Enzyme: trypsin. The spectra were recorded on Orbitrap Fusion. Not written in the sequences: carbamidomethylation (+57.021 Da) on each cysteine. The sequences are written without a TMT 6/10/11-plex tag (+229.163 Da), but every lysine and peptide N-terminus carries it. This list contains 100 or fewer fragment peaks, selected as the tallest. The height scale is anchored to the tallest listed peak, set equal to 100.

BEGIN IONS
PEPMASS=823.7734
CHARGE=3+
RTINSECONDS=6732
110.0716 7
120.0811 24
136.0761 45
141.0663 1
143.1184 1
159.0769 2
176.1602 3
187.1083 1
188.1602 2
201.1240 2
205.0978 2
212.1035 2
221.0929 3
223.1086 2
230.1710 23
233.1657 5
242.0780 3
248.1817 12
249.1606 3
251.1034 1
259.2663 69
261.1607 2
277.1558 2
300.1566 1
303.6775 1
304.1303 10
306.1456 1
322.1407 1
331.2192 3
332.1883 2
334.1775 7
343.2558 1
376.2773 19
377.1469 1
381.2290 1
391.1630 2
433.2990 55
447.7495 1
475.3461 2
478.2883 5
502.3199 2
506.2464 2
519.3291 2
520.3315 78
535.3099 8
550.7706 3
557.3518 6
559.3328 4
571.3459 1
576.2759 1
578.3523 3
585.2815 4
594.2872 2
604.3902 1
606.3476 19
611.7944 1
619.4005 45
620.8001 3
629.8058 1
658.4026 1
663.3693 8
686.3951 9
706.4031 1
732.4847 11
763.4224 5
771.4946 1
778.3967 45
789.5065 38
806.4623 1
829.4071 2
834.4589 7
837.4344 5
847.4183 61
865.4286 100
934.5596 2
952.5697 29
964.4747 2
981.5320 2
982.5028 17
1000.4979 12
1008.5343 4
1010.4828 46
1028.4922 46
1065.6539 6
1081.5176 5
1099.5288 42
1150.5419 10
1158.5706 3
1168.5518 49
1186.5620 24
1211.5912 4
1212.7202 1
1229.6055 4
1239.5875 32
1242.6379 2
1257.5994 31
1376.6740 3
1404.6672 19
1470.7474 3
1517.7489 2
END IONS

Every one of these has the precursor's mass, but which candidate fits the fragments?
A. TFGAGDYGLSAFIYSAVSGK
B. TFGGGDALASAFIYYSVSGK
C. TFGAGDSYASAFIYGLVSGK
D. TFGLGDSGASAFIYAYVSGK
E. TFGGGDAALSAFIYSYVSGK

The peptide is TFGAGDSYASAFIYGLVSGK (C).

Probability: 0.99
Assigned peaks: b7 865.4286; y3 520.3315; b7-H2O 847.4183; y2 433.2990; b10-H2O 1168.5518; b8 1028.4922; b8-H2O 1010.4828; b6 778.3967; y4 619.4005; Imm-Y 136.0761; b9 1099.5288; y6 789.5065; b11-H2O 1239.5875; b11 1257.5994; y7 952.5697; b10 1186.5620; Imm-F 120.0811; cleaved tag 230.1710; b12 1404.6672; b4 606.3476; y1 376.2773; a8 1000.4979; y5 732.4847; int SYA-H2O 304.1303; b5 663.3693; b3 535.3099; int IYG 334.1775; y8 1065.6539; b9-H2O 1081.5176; b2 478.2883; a7 837.4344; int FI-CO 233.1657; a11 1229.6055; int YG 221.0929; a12 1376.6740; b1 331.2192; a10 1158.5706; int IY-CO 249.1606; a4 578.3523; int SY-CO 223.1086; int FI 261.1607; y3-H2O 502.3199; int IY 277.1558; int FG 205.0978; b13 1517.7489; int AS 159.0769; y7-H2O 934.5596; int VS 187.1083; y9 1212.7202; int SAF 306.1456; int SY 251.1034; int SYA 322.1407; y6-H2O 771.4946; int AS-H2O 141.0663